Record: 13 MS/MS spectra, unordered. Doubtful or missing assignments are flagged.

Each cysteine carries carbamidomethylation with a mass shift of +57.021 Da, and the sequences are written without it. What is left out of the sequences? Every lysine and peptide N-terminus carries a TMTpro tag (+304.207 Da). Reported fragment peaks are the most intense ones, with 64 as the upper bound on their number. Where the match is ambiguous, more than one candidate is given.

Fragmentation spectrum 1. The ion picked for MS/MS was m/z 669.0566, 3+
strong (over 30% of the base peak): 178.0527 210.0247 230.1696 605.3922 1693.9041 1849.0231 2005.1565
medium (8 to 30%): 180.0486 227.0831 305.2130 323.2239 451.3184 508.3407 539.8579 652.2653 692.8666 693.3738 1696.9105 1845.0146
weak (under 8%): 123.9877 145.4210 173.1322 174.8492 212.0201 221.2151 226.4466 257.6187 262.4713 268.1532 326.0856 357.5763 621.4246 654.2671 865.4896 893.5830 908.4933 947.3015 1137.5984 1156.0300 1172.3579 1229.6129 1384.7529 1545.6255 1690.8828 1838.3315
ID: MKGTNEDLGK (0.90)
Annotation:
- y_1 +K, 451.3184
- y_2 +G, 508.3407
- y_3 +L, 621.4246
- y_5 +ED, 865.4896
- y_8 +GTN, 1137.5984
- b_7, 1384.7529
- b_7++, 692.8666
- precursor, 2005.1565
- whole tag, 305.2130
- b_7++ 13C, 693.3738

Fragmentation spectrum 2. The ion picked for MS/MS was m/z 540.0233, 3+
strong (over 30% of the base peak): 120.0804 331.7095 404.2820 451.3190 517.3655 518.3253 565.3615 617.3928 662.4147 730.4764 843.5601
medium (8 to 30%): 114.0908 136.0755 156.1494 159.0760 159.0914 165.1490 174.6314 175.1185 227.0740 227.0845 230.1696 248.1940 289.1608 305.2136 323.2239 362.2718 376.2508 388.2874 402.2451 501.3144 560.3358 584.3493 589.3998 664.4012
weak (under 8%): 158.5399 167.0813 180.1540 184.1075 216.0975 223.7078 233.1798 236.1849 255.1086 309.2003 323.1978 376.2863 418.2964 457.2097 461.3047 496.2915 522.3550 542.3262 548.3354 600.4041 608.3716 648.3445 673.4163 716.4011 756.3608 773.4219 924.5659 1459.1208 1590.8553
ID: VNVLLIPNK (0.99)
Annotation:
- y_1 +K, 451.3190
- y_2 +N, 565.3615
- y_3 +P, 662.4147
- y_3++, 331.7095
- b_1 +V, 404.2820
- b_2 +N, 518.3253
- b_3 +V, 617.3928
- b_4 +L, 730.4764
- b_5 +L, 843.5601
- y_2-NH3, 548.3354
- y_3-NH3++, 323.1978
- a_1, 376.2863
- a_3, 589.3998
- whole tag, 305.2136

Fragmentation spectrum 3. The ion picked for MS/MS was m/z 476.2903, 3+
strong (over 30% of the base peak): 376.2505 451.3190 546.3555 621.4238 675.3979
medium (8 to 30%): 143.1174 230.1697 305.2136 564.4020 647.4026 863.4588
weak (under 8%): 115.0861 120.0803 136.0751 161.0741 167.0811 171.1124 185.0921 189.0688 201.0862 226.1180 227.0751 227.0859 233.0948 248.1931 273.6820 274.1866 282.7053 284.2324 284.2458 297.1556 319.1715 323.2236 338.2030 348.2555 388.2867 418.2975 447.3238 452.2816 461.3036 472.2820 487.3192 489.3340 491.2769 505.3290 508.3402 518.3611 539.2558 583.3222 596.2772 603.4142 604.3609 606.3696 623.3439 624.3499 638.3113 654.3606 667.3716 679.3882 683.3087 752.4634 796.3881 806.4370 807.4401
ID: AVAEMGLK (0.99)
Annotation:
- y_1 +K, 451.3190
- y_2 +L, 564.4020
- y_2++, 282.7053
- y_3 +G, 621.4238
- y_4 +M, 752.4634
- b_1 +A, 376.2505
- b_3 +VA, 546.3555
- b_4 +E, 675.3979
- b_5 +M, 806.4370
- b_6 +G, 863.4588
- y_3-H2O, 603.4142
- a_1, 348.2555
- a_2, 447.3238
- a_3, 518.3611
- a_4, 647.4026
- internal-VA-CO, 143.1174
- internal-MG-CO, 161.0741
- internal-VA, 171.1124
- internal-MG, 189.0688
- internal-AE, 201.0862
- whole tag, 305.2136

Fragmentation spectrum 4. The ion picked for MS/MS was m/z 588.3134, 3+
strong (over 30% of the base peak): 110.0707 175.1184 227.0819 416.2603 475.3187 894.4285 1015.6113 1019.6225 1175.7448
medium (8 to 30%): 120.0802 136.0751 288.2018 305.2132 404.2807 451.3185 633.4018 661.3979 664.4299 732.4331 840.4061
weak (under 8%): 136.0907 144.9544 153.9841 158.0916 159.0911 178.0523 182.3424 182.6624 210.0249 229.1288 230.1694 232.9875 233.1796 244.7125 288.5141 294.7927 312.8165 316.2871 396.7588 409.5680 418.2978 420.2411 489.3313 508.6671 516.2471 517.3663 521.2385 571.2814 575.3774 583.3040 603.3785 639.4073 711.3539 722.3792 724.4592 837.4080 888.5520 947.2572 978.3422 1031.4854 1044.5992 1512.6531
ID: LGWAHGDAEIFSR (0.99)
Annotation:
- y_1 +R, 175.1184
- y_6, 722.3792
- y_7 +D, 837.4080
- y_8 +G, 894.4285
- y_9 +H, 1031.4854
- y_9++, 516.2471
- b_1 +L, 418.2978
- b_2 +G, 475.3187
- b_3 +W, 661.3979
- b_4 +A, 732.4331
- y_1-NH3, 158.0916
- a_3, 633.4018
- Imm-H, 110.0707
- Imm-F, 120.0802
- Imm-W, 159.0911
- whole tag, 305.2132

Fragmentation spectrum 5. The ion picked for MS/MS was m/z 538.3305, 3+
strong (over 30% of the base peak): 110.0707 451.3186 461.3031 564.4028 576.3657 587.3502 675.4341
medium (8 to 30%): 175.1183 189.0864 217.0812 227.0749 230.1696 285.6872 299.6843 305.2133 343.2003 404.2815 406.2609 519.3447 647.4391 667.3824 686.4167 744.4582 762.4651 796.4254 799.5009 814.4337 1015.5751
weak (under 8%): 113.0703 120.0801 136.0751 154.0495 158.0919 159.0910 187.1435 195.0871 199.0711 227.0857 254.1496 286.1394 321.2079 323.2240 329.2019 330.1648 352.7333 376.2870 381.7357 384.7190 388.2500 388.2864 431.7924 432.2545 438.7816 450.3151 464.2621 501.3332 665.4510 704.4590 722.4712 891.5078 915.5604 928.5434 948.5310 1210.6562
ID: TIGVSEGTLK (0.99)
Annotation:
- y_1 +K, 451.3186
- y_2 +L, 564.4028
- y_3 +T, 665.4510
- y_4 +G, 722.4712
- b_1 +T, 406.2609
- b_2 +I, 519.3447
- b_3 +G, 576.3657
- b_4 +V, 675.4341
- b_5 +S, 762.4651
- b_6 +E, 891.5078
- b_7 +G, 948.5310
- y_3-H2O, 647.4391
- y_4-H2O, 704.4590
- y_4-H2O++, 352.7333
- b_2-H2O, 501.3332
- b_5-H2O, 744.4582
- internal-SE-CO, 189.0864
- internal-SE-H2O, 199.0711
- internal-SE, 217.0812
- whole tag, 305.2133

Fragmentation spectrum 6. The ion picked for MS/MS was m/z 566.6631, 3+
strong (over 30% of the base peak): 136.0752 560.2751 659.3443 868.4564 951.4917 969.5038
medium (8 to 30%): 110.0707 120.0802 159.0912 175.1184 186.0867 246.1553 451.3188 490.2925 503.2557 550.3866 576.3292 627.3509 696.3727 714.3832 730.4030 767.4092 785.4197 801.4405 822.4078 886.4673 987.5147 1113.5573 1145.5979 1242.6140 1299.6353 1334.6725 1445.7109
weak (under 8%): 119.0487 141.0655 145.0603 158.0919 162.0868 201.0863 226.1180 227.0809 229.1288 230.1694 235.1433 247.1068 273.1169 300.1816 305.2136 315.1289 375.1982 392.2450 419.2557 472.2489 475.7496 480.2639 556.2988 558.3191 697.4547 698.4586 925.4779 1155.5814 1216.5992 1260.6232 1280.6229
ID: SPSPGAAEFVK (0.90)
Annotation:
- y_1 +K, 451.3188
- y_2 +V, 550.3866
- y_3 +F, 697.4547
- b_1 +S, 392.2450
- b_3 +PS, 576.3292
- b_5 +PG, 730.4030
- b_6 +A, 801.4405
- b_3-H2O, 558.3191
- Imm-F, 120.0802
- whole tag, 305.2136

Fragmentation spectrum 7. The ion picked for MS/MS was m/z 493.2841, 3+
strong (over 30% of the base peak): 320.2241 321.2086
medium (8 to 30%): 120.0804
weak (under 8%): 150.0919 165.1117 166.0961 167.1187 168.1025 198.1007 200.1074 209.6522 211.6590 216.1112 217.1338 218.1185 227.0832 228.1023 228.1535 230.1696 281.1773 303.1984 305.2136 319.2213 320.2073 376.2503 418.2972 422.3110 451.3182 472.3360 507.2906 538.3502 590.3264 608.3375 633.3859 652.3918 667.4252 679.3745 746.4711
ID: AMTAFNSK (0.90)
Annotation:
- y_1 +K, 451.3182
- y_2 +S, 538.3502
- y_3 +N, 652.3918
- b_1 +A, 376.2503
- b_2 +M, 507.2906
- b_3 +T, 608.3375
- b_4 +A, 679.3745
- b_3-H2O, 590.3264
- Imm-F, 120.0804
- whole tag, 305.2136

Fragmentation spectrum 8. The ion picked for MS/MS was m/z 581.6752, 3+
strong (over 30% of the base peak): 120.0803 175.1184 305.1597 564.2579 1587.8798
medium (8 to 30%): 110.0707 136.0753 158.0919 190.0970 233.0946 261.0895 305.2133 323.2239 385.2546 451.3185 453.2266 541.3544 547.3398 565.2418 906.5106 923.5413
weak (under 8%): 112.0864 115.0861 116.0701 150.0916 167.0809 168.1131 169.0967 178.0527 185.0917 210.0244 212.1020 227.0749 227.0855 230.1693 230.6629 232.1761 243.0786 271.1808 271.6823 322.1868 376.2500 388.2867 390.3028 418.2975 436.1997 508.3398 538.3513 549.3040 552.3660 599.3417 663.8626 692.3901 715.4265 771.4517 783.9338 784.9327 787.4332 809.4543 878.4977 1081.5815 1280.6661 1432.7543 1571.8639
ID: LEVSSPGLDRPLR (0.99)
Annotation:
- y_1 +R, 175.1184
- y_3 +PL, 385.2546
- y_4 +R, 541.3544
- y_4++, 271.1808
- y_8, 923.5413
- y_10++ +SS, 549.3040
- b_1 +L, 418.2975
- b_2 +E, 547.3398
- y_1-NH3, 158.0919
- y_7-NH3, 809.4543
- y_8-NH3, 906.5106
- b_4-H2O, 715.4265
- a_1, 390.3028
- Imm-R-NH3, 112.0864
- whole tag, 305.2133

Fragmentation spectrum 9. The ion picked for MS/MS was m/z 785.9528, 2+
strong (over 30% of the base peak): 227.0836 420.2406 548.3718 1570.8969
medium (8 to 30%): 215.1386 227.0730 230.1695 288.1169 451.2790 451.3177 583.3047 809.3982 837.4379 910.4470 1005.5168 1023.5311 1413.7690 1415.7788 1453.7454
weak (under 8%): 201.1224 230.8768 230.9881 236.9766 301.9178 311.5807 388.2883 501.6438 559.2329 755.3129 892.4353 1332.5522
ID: DYPETLPK (0.99)
Annotation:
- y_1 +K, 451.3177
- y_2 +P, 548.3718
- b_1 +D, 420.2406
- b_2 +Y, 583.3047
- b_4 +PE, 809.3982
- b_5 +T, 910.4470
- b_6 +L, 1023.5311
- b_5-H2O, 892.4353
- b_6-H2O, 1005.5168
- precursor, 1570.8969
- internal-TL, 215.1386

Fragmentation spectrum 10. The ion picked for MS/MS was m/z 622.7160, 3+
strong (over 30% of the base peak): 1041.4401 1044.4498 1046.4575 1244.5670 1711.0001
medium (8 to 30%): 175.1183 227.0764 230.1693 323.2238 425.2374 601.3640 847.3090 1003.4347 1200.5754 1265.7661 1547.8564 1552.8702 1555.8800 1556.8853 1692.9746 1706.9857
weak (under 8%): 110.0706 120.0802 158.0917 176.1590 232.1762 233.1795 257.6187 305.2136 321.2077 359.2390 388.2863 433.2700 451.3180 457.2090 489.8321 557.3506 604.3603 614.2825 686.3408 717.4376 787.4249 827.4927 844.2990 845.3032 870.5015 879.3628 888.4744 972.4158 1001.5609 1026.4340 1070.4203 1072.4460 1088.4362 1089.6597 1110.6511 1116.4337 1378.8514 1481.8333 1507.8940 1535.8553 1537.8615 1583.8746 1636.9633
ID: QKLTADLEALR (0.90)
Annotation:
- y_1 +R, 175.1183
- y_3 +AL, 359.2390
- y_5 +LE, 601.3640
- y_7 +AD, 787.4249
- y_8 +T, 888.4744
- y_9 +L, 1001.5609
- y_10++ +K, 717.4376
- b_1 +Q, 433.2700
- b_3++ +KL, 489.8321
- b_6 +TAD, 1265.7661
- b_7 +L, 1378.8514
- b_8 +E, 1507.8940
- y_1-NH3, 158.0917
- whole tag, 305.2136

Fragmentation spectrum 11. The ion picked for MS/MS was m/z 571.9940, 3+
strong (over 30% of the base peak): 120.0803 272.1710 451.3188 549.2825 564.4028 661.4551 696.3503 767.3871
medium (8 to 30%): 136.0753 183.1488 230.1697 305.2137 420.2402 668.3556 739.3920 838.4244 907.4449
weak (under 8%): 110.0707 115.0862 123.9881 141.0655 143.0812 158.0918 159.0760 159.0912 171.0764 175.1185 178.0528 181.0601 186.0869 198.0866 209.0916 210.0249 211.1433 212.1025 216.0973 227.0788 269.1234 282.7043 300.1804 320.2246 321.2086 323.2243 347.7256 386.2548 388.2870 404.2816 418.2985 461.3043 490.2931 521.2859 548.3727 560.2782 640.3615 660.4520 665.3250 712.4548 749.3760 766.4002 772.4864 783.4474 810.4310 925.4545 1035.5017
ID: DEFAASQPLK (0.99)
Annotation:
- y_1 +K, 451.3188
- y_2 +L, 564.4028
- y_2++, 282.7043
- y_3 +P, 661.4551
- b_1 +D, 420.2402
- b_2 +E, 549.2825
- b_3 +F, 696.3503
- b_4 +A, 767.3871
- b_5 +A, 838.4244
- b_6 +S, 925.4545
- y_4-NH3, 772.4864
- b_4-H2O, 749.3760
- b_6-H2O, 907.4449
- b_7-H2O, 1035.5017
- a_2, 521.2859
- a_3, 668.3556
- a_4, 739.3920
- a_5, 810.4310
- internal-AA-CO, 115.0862
- internal-AS-H2O, 141.0655
- internal-AA, 143.0812
- internal-AS, 159.0760
- internal-PL-CO, 183.1488
- internal-SQ-H2O, 198.0866
- internal-PL, 211.1433
- internal-SQ, 216.0973
- Imm-F, 120.0803
- whole tag, 305.2137

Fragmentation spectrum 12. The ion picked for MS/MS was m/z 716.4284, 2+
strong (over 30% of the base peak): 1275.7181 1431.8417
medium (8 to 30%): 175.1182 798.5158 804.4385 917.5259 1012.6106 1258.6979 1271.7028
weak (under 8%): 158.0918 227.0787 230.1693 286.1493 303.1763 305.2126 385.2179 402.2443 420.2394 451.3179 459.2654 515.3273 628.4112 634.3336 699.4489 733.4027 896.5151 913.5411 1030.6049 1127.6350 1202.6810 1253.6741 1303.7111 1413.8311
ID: no reliable match

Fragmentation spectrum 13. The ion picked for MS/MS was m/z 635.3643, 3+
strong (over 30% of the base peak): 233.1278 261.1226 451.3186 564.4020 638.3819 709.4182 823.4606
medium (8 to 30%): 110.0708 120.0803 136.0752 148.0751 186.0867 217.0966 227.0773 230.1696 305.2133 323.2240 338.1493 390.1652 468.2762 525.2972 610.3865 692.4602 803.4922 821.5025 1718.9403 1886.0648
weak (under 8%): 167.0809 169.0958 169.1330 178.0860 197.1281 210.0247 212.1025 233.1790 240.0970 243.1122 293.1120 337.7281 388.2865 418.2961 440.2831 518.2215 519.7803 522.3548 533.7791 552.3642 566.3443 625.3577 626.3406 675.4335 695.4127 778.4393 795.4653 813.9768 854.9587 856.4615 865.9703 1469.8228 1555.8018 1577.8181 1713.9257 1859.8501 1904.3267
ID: YGIANPYEQLK (0.99)
Annotation:
- y_1 +K, 451.3186
- y_2 +L, 564.4020
- y_3 +Q, 692.4602
- y_4 +E, 821.5025
- b_1 +Y, 468.2762
- b_2 +G, 525.2972
- b_3 +I, 638.3819
- b_4 +A, 709.4182
- b_5 +N, 823.4606
- y_3-NH3, 675.4335
- y_4-H2O, 803.4922
- a_1, 440.2831
- a_3, 610.3865
- a_5, 795.4653
- internal-AN, 186.0867
- internal-NP, 212.1025
- internal-PY-CO, 233.1278
- internal-PY, 261.1226
- internal-YE, 293.1120
- internal-PYE, 390.1652
- internal-PYEQ, 518.2215
- Imm-Y, 136.0752
- whole tag, 305.2133

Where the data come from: Proteins were digested with trypsin. MS used: Orbitrap Exploris 480. Multiply charged fragments may be listed at their singly charged m/z, since the data were charge-deconvoluted.